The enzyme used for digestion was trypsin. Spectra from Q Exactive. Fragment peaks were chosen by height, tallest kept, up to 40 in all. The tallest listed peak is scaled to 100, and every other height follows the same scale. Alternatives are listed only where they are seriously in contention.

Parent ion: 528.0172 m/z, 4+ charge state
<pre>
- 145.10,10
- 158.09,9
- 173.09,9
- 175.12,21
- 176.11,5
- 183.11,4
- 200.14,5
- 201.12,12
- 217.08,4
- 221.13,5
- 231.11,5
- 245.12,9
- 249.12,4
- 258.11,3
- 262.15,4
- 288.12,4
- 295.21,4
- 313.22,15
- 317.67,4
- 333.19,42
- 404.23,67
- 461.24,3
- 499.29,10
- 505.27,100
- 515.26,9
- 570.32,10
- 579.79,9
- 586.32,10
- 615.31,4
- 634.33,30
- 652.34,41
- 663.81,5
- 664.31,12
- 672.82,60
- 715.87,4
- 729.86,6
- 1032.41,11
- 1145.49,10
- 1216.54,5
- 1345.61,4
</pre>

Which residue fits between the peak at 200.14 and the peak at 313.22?
gap=113.08; residue=leucine or isoleucine (L/I); residue mass=113.08

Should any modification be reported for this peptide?
No modifications to list.

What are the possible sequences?
KAIGEAKDEDTADIFTAASR (0.99)

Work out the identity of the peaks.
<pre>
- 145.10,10 internal TA-CO
- 158.09,9 y1-NH3
- 173.09,9 internal TA
- 175.12,21 y1
- 176.11,5 unknown
- 183.11,4 b2-NH3
- 200.14,5 b2
- 201.12,12 unknown
- 217.08,4 internal DT
- 221.13,5 internal FT-CO
- 231.11,5 internal FT-H2O
- 245.12,9 y2-NH3
- 249.12,4 internal FT
- 258.11,3 internal GEA
- 262.15,4 y2
- 288.12,4 internal DTA
- 295.21,4 b3-H2O
- 313.22,15 b3
- 317.67,4 y6-H2O 2+
- 333.19,42 y3
- 404.23,67 y4
- 461.24,3 unknown
- 499.29,10 b5
- 505.27,100 y5
- 515.26,9 unknown
- 570.32,10 b6
- 579.79,9 b11 2+
- 586.32,10 unknown
- 615.31,4 b12 2+
- 634.33,30 y6-H2O
- 652.34,41 y6
- 663.81,5 b13-H2O 2+
- 664.31,12 b13-NH3 2+
- 672.82,60 b13 2+
- 715.87,4 unknown
- 729.86,6 unknown
- 1032.41,11 unknown
- 1145.49,10 unknown
- 1216.54,5 unknown
- 1345.61,4 unknown
</pre>

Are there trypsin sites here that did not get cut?
n = 2; after K1 and K7.

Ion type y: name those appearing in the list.
y1, y2, y3, y4, y5 and y6.